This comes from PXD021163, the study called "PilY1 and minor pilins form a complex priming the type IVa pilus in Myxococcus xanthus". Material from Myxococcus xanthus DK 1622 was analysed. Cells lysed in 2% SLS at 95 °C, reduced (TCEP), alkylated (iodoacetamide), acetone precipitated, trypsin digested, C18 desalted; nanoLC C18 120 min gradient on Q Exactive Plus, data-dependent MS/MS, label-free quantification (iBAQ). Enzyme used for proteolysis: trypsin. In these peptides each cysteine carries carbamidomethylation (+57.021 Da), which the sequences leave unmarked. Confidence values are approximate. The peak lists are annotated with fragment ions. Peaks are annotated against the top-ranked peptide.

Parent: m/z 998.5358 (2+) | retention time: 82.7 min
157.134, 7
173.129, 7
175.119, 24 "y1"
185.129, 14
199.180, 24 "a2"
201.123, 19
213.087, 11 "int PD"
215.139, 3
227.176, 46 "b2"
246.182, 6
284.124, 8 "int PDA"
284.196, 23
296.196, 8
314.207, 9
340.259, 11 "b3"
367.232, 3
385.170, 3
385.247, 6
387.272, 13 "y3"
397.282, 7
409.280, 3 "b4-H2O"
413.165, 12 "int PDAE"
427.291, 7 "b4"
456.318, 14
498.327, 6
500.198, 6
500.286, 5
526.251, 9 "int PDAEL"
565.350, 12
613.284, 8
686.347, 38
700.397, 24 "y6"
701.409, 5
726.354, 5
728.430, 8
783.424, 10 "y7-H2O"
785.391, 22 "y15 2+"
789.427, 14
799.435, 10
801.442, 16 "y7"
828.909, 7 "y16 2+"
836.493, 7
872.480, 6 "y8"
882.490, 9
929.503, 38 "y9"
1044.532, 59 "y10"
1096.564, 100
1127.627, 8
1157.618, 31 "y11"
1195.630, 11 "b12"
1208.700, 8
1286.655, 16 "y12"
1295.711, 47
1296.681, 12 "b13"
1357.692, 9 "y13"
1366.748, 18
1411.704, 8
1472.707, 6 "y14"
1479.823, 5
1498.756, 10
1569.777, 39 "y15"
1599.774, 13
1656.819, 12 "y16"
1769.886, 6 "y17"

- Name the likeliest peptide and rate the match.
  LLLSPDAELDGATPTDVLR
Estimated confidence: 0.99
Likely also present: TVIGFIAPAPVAAPPPEPPR, charge 2, m/z 999.07; its peaks: b2 201.123, b3 314.207, y7 789.427, y11 1127.627, b13 1208.700, y13 1295.711, y14 1366.748, y15 1479.823